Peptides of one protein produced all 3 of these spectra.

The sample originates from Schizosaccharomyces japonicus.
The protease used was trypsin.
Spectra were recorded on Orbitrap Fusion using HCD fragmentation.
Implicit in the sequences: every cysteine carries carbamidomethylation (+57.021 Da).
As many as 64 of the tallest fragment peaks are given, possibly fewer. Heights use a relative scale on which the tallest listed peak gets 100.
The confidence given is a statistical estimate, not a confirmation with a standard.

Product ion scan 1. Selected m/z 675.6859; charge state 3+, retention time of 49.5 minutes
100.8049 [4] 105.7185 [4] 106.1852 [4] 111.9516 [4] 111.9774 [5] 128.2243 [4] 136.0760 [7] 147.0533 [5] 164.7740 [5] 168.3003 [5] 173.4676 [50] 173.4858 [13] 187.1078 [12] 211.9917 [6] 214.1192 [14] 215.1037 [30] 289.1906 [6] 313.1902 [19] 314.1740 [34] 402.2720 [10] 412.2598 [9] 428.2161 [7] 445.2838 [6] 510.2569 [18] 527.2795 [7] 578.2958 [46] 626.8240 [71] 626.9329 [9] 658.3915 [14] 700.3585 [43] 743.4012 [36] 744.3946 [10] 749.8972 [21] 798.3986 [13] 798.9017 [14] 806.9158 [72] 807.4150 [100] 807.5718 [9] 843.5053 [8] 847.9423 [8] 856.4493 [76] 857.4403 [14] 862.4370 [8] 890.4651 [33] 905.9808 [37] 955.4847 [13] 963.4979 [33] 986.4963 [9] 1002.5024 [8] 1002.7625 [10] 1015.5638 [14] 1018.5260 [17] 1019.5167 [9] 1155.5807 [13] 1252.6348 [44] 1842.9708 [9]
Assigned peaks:
289.1906  y3
402.2720  y4
743.4012  y7
890.4651  y8
1018.5260  y9
1155.5807  y10
578.2958  y10²⁺
1252.6348  y11
626.8240  y11²⁺
700.3585  y12²⁺
749.8972  y13²⁺
806.9158  y14²⁺
856.4493  y15²⁺
905.9808  y16²⁺
963.4979  y17²⁺
215.1037  b2
314.1740  b3
527.2795  b5
798.3986  y14-NH3²⁺
847.9423  y15-NH3²⁺
510.2569  b5-NH3
187.1078  a2
214.1192  internal VN
313.1902  internal VVN
412.2598  internal VVNV
428.2161  internal DVVN
798.9017  y14-NH3²⁺ 13C
807.4150  y14²⁺ 13C
Plausible peptides:
1) VDVVNVFPHQFPEDIAAK, probability 99%

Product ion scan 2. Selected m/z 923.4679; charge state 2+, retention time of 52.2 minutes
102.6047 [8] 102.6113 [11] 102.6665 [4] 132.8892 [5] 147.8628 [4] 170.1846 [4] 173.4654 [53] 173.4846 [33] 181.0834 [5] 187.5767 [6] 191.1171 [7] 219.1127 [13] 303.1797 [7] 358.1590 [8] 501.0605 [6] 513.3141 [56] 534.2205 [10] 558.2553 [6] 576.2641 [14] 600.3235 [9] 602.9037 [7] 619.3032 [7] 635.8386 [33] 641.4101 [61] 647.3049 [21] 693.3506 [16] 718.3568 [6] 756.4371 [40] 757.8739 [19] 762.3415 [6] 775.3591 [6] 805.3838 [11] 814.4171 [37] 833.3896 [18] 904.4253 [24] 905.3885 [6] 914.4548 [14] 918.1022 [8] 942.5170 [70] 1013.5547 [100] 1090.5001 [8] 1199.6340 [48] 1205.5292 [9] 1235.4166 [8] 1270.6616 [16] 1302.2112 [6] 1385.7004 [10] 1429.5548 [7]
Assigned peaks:
303.1797  y3
513.3141  y5
641.4101  y6
756.4371  y7
942.5170  y8
1013.5547  y9
1199.6340  y10
600.3235  y10²⁺
1270.6616  y11
635.8386  y11²⁺
1385.7004  y12
693.3506  y12²⁺
757.8739  y13²⁺
814.4171  y14²⁺
219.1127  b2
576.2641  b5
647.3049  b6
833.3896  b7
904.4253  b8
1090.5001  b9
1205.5292  b10
558.2553  b5-H2O
191.1171  a2
805.3838  a7
358.1590  internal IED
Plausible peptides:
1) AFIEDAWAWDKPIAGR, probability 99%

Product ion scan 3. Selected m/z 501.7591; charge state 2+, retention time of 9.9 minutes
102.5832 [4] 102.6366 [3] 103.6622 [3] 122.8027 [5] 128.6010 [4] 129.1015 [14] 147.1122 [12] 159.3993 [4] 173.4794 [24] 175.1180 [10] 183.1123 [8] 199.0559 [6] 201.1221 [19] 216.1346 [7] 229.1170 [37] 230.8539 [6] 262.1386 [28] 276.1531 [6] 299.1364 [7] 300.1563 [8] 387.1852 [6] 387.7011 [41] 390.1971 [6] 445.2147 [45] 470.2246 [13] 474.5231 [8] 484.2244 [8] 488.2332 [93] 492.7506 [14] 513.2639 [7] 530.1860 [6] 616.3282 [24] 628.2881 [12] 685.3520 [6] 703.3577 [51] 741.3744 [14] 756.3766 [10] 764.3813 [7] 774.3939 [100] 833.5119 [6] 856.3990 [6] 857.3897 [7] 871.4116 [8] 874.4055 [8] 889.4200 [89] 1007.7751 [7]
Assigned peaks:
147.1122  y1
262.1386  y2
488.2332  y4
616.3282  y5
703.3577  y6
774.3939  y7
387.7011  y7²⁺
889.4200  y8
445.2147  y8²⁺
229.1170  b2
300.1563  b3
387.1852  b4
741.3744  b7
856.3990  b8
129.1015  y1-H2O
470.2246  y4-H2O
685.3520  y6-H2O
871.4116  y8-H2O
201.1221  a2
492.7506  p-H2O²⁺
216.1346  internal SK
Plausible peptides:
1) LDASKPEDK, probability 99%

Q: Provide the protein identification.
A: Translation elongation factor EF-1 gamma subunit (SJAG_02017, B6JZH7).

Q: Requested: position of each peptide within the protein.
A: VDVVNVFPHQFPEDIAAK (29-46), LDASKPEDK (373-381), AFIEDAWAWDKPIAGR (382-397).

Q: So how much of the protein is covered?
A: The covered part amounts to 43 of 406 residues (11%).